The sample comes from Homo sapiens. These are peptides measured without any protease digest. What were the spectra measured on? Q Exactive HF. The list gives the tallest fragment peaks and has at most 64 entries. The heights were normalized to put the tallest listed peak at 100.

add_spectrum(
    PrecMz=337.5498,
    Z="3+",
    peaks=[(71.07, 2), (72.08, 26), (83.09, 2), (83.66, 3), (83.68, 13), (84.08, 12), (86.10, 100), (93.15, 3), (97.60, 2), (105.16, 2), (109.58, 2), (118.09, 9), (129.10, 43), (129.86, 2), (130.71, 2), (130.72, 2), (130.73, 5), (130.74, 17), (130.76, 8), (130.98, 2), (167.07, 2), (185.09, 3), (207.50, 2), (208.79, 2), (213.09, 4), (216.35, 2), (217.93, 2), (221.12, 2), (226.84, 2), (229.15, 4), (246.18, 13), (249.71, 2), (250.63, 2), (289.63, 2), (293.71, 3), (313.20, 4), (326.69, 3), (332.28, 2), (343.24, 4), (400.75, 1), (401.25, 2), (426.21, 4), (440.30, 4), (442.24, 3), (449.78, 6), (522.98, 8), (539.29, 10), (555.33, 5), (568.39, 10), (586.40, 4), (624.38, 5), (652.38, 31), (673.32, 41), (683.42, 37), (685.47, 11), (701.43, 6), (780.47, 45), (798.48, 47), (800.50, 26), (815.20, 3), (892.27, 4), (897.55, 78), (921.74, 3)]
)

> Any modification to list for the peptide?
Nope.

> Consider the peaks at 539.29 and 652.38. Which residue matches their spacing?
The peaks are 113.09 apart, matching leucine or isoleucine (L/I) with residue mass 113.08.

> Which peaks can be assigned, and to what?
- immonium V, 72.08
- immonium K-17, 84.08
- immonium L/I, 86.10
- y1, 118.09
- int(PD-28), 185.09
- int(PD), 213.09
- y2-17, 229.15
- y2, 246.18
- b6^2, 326.69
- y6^2, 343.24
- y7^2, 400.75
- int(PDGR), 426.21
- int(GRII), 440.30
- int(DGRI), 442.24
- b5, 539.29
- a6, 624.38
- b6, 652.38
- y6, 685.47
- y7, 800.50
- y8, 897.55

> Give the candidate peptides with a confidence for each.
LPDGRIIKV - 0.99

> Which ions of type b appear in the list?
b5 and b6.

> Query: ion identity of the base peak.
m/z 86.10: immonium L/I, the immonium ion of leucine or isoleucine.